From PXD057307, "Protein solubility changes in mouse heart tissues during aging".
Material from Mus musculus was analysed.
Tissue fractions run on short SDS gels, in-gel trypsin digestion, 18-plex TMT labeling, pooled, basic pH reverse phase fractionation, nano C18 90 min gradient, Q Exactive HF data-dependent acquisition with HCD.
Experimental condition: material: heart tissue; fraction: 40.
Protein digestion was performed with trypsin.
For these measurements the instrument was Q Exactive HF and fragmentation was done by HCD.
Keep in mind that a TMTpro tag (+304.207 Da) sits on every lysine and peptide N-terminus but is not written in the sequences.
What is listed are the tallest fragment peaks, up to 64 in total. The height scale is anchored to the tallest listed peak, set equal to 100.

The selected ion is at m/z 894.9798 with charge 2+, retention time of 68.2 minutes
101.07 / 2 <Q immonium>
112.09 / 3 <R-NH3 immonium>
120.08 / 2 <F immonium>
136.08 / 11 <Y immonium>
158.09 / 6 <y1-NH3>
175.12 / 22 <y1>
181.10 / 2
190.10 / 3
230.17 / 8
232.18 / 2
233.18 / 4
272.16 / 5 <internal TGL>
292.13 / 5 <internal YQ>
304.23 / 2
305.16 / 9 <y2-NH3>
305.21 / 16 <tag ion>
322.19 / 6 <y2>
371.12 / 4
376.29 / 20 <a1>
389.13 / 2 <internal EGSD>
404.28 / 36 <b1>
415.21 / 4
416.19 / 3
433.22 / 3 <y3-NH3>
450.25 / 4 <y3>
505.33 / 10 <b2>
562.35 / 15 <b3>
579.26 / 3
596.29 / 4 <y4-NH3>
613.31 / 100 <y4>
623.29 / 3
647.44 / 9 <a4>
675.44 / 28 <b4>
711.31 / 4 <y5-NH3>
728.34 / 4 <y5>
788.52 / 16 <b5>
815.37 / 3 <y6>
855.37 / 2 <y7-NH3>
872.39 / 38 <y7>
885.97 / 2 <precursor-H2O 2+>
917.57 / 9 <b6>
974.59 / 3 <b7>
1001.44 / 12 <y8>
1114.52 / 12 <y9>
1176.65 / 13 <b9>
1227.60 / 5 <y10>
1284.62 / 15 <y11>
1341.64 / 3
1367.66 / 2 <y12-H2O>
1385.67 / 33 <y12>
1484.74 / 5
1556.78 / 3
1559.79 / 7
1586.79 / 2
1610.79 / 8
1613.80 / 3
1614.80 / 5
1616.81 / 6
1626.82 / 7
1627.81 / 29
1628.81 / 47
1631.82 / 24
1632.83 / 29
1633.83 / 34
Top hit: VTGLIEGSDYQFR [99%]
Mods: only the fixed ones
Mass error: +4.0 ppm
Intensity explained: 66%
Source protein: Titin (Ttn, A2ASS6)
Residues: 18171-18183
Taxon: Mus musculus